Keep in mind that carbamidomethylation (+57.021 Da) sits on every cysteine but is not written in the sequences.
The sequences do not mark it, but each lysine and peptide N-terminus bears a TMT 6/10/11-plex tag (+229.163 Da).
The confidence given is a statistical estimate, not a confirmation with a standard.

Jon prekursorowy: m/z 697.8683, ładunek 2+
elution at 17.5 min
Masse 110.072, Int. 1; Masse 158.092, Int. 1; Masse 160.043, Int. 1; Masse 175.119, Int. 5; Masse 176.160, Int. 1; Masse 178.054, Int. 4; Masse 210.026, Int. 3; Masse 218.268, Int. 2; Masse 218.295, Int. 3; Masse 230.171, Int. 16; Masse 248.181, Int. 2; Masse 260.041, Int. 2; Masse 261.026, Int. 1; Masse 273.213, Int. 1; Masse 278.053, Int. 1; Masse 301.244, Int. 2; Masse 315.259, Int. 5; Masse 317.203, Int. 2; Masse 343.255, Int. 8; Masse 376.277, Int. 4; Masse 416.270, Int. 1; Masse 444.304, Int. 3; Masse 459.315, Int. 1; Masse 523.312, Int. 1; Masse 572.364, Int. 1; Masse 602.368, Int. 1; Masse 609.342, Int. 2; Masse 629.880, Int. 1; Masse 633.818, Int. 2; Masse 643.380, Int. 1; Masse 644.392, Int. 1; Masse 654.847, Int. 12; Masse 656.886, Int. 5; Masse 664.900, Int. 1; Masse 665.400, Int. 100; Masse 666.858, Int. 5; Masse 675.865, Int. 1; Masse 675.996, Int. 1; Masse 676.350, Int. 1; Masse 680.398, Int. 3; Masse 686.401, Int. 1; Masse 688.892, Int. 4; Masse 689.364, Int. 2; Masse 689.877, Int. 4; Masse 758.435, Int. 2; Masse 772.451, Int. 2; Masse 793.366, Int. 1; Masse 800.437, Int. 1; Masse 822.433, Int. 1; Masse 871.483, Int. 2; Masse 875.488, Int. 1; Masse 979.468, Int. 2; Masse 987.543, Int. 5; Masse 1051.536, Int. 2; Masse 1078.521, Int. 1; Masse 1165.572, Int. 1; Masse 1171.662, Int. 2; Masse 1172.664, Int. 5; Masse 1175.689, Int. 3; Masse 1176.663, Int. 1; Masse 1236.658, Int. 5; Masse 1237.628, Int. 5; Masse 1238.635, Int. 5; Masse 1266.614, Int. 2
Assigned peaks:
| m/z | ion |
|---|---|
| 175.119 | y1 |
| 793.366 | y7 |
| 979.468 | y9 |
| 1078.521 | y10 |
| 317.203 | b1 |
| 416.270 | b2 |
| 602.368 | b4 |
| 875.488 | b7 |
| 158.092 | y1-NH3 |
| 689.364 | parent-NH3++ |
| 230.171 | cleaved tag |
Sequence: SVSVTTAGQCR
How sure: 90%
Modifications: only the fixed ones | Chemical formula: C53[13C]4H100N17[15N]O20S | Explained intensity: 13% | Bonds covered: 5 of 10 | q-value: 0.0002 | Neutral mass: 1393.722 Da
Probably mixed in: ITQNNAM[Oxidation]K [z=2] - y1 376.277, b2 444.304, y2 523.312, b3 572.364, b4 686.401, y5 822.433, b6 871.483, y7 1051.536

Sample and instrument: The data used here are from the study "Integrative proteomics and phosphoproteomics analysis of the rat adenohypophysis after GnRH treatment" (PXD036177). In terms of species, the sample is from Rattus norvegicus. Conditions of this sample: material: adenohypophysis; multiplexed conditions: negative control and GnRH (gonadorelin) treated. Cleaved with trypsin. Fragment spectra were generated by HCD and measured on Q Exactive HF.